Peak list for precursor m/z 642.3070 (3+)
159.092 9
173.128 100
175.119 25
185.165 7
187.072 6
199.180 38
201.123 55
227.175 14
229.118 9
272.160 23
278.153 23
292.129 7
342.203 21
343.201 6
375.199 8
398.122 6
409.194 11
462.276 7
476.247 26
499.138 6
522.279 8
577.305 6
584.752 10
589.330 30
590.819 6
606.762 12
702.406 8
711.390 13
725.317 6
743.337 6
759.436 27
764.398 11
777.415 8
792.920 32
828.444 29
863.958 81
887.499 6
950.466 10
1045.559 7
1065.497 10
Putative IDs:
1) WSGTEVTVDGEELLMMK (90%)
Modifications: none; Formula: C83H133N19O29S2; Theoretical neutral mass: 1923.8958 Da; Matched intensity: 12%; Bonds covered: 6 of 16; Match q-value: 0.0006; Protein: Co-chaperonin GroES (groES, Q5LV16); Protein positions: 70-86; Taxon: Ruegeria pomeroyi; Order not fixed by the main ion series: W1-V8, G10-E11, E12-L13, M16-K17
Peak labels: 159.09 -> Imm-W | 278.15 -> y2 | 409.19 -> y3 | 522.28 -> y4 | 743.34 -> b7-H2O | 764.40 -> y6 | 950.47 -> y8 | 1065.50 -> y9

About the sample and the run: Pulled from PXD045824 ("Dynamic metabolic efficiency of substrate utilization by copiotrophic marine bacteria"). Species listed for the study: Alteromonas macleodii and Ruegeria pomeroyi DSS-3. The sample: strain: DSS-3; material: cells; medium: acetate. The digest was prepared with trypsin. Spectrometer: Orbitrap Fusion.